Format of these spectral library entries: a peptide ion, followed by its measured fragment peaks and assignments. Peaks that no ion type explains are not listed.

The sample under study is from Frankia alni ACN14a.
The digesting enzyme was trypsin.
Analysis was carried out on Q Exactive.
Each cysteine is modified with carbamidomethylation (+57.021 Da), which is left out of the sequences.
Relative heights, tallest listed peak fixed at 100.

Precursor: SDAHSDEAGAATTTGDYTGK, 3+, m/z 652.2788
[
(173.092,8%) AT internal
(204.135,32%) y2
(305.181,38%) y3
(383.165,12%) a4
(411.162,23%) b4
(435.664,26%) b9++
(468.249,28%) y4
(471.184,23%) b10++
(498.735,13%) y10-H2O++
(583.274,15%) y5
(613.220,16%) b6
(640.291,86%) y6
(741.342,97%) y7
(813.302,28%) b8
(842.389,63%) y8
(870.324,100%) b9
(913.362,17%) a10
(941.361,86%) b10
(943.441,51%) y9
(996.464,12%) y10-H2O
(1012.397,34%) b11
(1014.475,19%) y10
]
Certainty: 99%

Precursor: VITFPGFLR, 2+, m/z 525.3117
[
(86.097,65%) immonium L/I
(120.081,12%) immonium F
(155.082,2%) PG internal
(158.092,2%) y1-NH3
(175.119,17%) y1
(185.165,100%) a2
(187.145,2%) IT-CO internal
(197.129,4%) IT-H2O internal
(213.160,38%) b2
(215.139,5%) IT internal
(221.129,15%) TF-CO internal
(249.124,3%) TF internal
(295.176,17%) y5++
(296.197,16%) b3-H2O
(302.150,5%) FPG internal
(314.207,10%) b3
(368.713,2%) y6++
(466.772,2%) y8-H2O++
(492.294,6%) y4
(572.319,10%) y5-NH3
(589.346,68%) y5
(736.415,19%) y6
(837.462,84%) y7
(950.555,3%) y8
]
Certainty: 99%

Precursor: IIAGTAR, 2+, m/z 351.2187
[
(86.097,100%) immonium L/I
(112.087,3%) immonium R-NH3
(155.082,3%) TA-H2O internal
(157.134,3%) IA-CO internal
(158.093,3%) y1-NH3
(173.092,6%) TA internal
(175.119,16%) y1
(185.129,2%) IA internal
(199.181,57%) a2
(227.175,10%) b2
(229.130,6%) y2-NH3
(246.156,3%) y2
(387.199,2%) y4-NH3
(404.225,9%) y4
(457.253,2%) y5-H2O
(458.237,4%) y5-NH3
(475.263,82%) y5
(588.347,11%) y6
]
Certainty: 98%

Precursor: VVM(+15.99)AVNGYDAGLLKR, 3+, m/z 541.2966
[
(136.076,64%) immonium Y
(143.118,30%) AV-CO internal
(171.114,16%) AV internal
(171.149,100%) a2
(175.119,57%) y1
(191.085,26%) M(+15.99)A-CO internal
(199.145,43%) b2
(199.180,46%) LL-CO internal
(219.080,32%) M(+15.99)A internal
(227.176,18%) LL internal
(303.214,14%) y2
(318.148,39%) VM(+15.99)A internal
(329.225,15%) y6++
(346.181,15%) b3
(416.299,19%) y3
(553.802,33%) y10++
(586.404,31%) y5
(603.336,15%) y11++
(638.855,20%) y12++
(657.442,44%) y6
(680.373,16%) y13-CH4SO++
(712.372,19%) y13++
(772.469,49%) y7
(935.533,20%) y8
(992.554,31%) y9
(1106.597,44%) y10
]
Certainty: 99%